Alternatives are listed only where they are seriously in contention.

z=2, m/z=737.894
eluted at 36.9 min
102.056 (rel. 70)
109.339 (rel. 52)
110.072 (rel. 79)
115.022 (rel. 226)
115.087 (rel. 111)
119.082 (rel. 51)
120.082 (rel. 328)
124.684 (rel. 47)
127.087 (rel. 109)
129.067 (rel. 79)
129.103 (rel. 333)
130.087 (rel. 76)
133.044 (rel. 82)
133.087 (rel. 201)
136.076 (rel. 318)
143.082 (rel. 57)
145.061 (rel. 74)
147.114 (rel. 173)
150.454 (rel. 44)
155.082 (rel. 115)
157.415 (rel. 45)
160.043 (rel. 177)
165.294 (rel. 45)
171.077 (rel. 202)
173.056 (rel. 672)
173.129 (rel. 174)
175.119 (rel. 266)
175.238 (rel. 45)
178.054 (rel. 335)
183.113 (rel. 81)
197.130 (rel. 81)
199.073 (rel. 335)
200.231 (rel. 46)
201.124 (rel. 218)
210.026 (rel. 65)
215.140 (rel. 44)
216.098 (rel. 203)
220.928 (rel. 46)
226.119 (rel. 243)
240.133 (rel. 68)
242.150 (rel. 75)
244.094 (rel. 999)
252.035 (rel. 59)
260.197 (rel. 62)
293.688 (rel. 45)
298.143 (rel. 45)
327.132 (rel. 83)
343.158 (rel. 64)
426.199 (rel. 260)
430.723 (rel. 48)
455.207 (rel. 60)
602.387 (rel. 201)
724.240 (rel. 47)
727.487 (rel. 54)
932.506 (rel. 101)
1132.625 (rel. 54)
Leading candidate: DGAVTVTNDGATILK
Estimated confidence: very high, 99%
Molecular formula: C62H107N17O24
Theoretical neutral mass: 1473.7675 Da
Matched intensity: 40%
Bonds covered: 7 of 14
Source protein: T-complex protein 1 subunit beta (cct2.S, Q8AVB7)
Precursor neutral mass: 1473.773 Da
Annotation: y1-H2O (129.103), y1-NH3 (130.087), a2 (145.061), y1 (147.114), b2 (173.056), a3 (216.098), b3 (244.094), y2 (260.197), b4 (343.158), b5-H2O (426.199), y6 (602.387), y9 (932.506), y11 (1132.625)

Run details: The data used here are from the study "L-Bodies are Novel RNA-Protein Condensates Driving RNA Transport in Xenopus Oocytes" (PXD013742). Sample origin: Xenopus laevis. The study isolates L-bodies, RNA-protein condensates involved in RNA localization in Xenopus oocytes, and characterizes their proteome. Cross-linked stage II oocyte lysate was separated by size-exclusion chromatography, and void-volume fraction pools were immunoprecipitated with antibodies against an hnRNP protein or Staufen, or with control IgG, for LC-MS/MS. Formaldehyde cross-linked oocyte lysate, Sephacryl S400 size-exclusion, immunoprecipitation of void fractions, tryptic digestion, C18 Sep-Pak desalting; 90 min reversed-phase C18 gradient on Agilent 1200 HPLC with Q Exactive Plus. Sample details: material: oocyte lysate, cross-linked, size-exclusion void-volume fractions; time: stage II oocyte; treatment: control IgG immunoprecipitation. Protease used: trypsin.